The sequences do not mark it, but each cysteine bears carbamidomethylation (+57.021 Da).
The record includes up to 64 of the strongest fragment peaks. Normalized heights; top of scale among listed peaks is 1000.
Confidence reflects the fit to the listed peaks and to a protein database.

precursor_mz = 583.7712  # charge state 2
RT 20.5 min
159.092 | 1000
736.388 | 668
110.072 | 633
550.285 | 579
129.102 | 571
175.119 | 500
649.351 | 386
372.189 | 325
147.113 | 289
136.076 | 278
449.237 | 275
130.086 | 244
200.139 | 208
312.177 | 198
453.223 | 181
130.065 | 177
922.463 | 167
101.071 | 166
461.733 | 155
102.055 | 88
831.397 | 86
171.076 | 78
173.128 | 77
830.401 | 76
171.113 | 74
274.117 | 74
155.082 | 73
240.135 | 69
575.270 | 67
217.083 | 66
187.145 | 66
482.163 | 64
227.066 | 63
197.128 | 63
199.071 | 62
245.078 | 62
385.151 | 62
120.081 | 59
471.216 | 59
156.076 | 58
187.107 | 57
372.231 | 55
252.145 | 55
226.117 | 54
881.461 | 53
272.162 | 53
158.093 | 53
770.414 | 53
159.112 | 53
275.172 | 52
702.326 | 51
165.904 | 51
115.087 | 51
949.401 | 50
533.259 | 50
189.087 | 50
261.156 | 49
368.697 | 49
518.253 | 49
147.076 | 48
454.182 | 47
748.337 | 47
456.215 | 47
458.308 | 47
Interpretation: EDWSVTHHR (almost certain, 99%)
Modified residues: none | Formula: C50H71N17O16 | Explained intensity: 55% | Cleavages seen: 7 of 8 | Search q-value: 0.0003 | Protein's organism: Bacillus amyloliquefaciens
Identified fragments: [(102.06, "a1"), (110.07, "Imm-H"), (158.09, "y1-17"), (159.09, "Imm-W"), (159.11, "internal-SV-28"), (175.12, "y1"), (187.11, "internal-SV"), (217.08, "a2"), (227.07, "b2-18"), (245.08, "b2"), (274.12, "internal-WS"), (312.18, "y2"), (368.70, "y6^2"), (449.24, "y3"), (453.22, "y7-17^2"), (461.73, "y7^2"), (533.26, "y4-17"), (550.29, "y4"), (649.35, "y5"), (736.39, "y6"), (922.46, "y7")]

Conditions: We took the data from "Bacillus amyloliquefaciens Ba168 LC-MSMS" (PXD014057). Taxon: Bacillus amyloliquefaciens. The enzyme used for digestion was trypsin. MS used: Q Exactive.